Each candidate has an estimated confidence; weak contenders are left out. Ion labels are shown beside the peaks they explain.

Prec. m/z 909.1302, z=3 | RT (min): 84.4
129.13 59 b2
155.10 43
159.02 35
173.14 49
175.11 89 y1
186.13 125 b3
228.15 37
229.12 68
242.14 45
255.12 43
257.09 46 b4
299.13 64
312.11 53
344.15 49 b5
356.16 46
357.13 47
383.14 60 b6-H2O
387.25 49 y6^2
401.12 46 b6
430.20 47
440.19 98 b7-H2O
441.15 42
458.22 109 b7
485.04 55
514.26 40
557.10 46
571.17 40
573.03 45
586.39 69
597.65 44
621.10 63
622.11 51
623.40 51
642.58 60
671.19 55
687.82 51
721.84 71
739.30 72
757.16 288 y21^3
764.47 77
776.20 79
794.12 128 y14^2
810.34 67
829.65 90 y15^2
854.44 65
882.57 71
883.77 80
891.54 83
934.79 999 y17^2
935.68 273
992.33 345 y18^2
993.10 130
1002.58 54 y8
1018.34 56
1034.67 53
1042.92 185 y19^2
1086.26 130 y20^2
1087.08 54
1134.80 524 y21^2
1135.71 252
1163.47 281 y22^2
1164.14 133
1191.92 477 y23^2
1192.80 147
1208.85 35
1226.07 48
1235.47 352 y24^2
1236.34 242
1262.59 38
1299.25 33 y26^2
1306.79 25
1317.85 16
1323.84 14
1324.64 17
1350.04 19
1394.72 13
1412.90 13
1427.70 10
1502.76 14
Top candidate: GAGASGGPSTDPLAGLVLSDNDRSLLER
ID confidence: very high
Chemical formula: C113H189N35O43
Calculated mass: 2724.3678 Da
Precursor error: +0.3 ppm
Share of listed intensity explained: 56%
Cleavages seen: 15 of 27
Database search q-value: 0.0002
From protein: Mitogen-activated protein kinase 7 (MAPK7, Q13164)
Protein's organism: Homo sapiens
Residues whose order the peaks leave open: G1-A2, P12-L13, G15-D20, N21-D22, R23-E27

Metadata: The specimen is from Homo sapiens. Recorded for this sample: strain: HEK293T; material: cells; extract: GFP-Trap immunoprecipitate, on-bead tryptic digest. Peptides were generated by digestion with trypsin. For these measurements the instrument was Orbitrap Fusion and fragmentation was done by HCD. The fragment scans are low resolution (about ±0.5 m/z).